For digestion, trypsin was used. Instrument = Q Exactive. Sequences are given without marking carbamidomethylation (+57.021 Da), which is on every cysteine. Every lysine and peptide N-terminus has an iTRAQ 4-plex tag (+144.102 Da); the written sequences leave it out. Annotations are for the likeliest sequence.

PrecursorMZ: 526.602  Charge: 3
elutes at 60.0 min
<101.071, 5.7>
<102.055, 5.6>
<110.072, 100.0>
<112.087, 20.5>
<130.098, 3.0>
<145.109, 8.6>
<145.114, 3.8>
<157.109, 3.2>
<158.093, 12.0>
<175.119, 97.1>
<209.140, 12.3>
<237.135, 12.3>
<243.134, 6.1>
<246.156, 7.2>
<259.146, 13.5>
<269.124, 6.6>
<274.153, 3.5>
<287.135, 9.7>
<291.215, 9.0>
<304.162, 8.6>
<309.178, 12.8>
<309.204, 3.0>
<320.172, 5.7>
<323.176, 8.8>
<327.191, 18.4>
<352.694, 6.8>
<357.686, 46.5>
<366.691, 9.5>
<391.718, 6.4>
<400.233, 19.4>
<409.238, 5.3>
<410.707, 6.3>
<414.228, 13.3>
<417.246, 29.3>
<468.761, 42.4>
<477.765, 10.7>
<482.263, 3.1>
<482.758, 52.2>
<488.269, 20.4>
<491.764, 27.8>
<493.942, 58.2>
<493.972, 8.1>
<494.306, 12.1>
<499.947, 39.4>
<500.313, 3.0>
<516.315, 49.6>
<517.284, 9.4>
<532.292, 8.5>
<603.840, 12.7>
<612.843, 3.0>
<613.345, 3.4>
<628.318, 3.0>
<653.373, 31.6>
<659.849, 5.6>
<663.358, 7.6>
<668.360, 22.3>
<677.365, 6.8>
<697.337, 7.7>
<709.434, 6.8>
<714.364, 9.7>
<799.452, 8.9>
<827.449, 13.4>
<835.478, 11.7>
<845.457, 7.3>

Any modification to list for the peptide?
Yes. Reportable: phosphorylation on S5.

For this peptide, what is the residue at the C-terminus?
Arginine, i.e. R.

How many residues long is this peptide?
11 amino acid residues.

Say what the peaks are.
imm. H 110.07, y1 175.12, parent-H3PO4³⁺ 493.94, b7-H3PO4²⁺ 482.76, y4 516.32, b5-H3PO4²⁺ 357.69, y5 653.37, y3 417.25, imm. R-NH3 112.09, y5²⁺ 327.19, b3²⁺ 259.15, b6-H3PO4 827.45, b6-H3PO4²⁺ 414.23, y10-H3PO4²⁺ 603.84, internal HV-CO 209.14, internal HV 237.14, y1-NH3 158.09, y7-H3PO4 835.48, b5-H3PO4 714.36, y2-NH3 287.14, b3 517.28, b4²⁺ 323.18, cleaved tag 145.11, y2 304.16, b8-H3PO4²⁺ 532.29, a1 246.16, internal LE 243.13, imm. Q 101.07, imm. E 102.06, b1 274.15, y1-H2O 157.11, b4-NH3 628.32

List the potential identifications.
ESRQS[+79.9663]IHVLER 99%

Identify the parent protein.
Oxysterol-binding protein-related protein 6 (Osbpl6, Q8BXR9), residues 31 to 41.

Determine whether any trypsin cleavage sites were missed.
1 missed: after R3.

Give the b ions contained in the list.
b1, b3 and b4.

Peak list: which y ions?
y1, y2, y3, y4 and y5.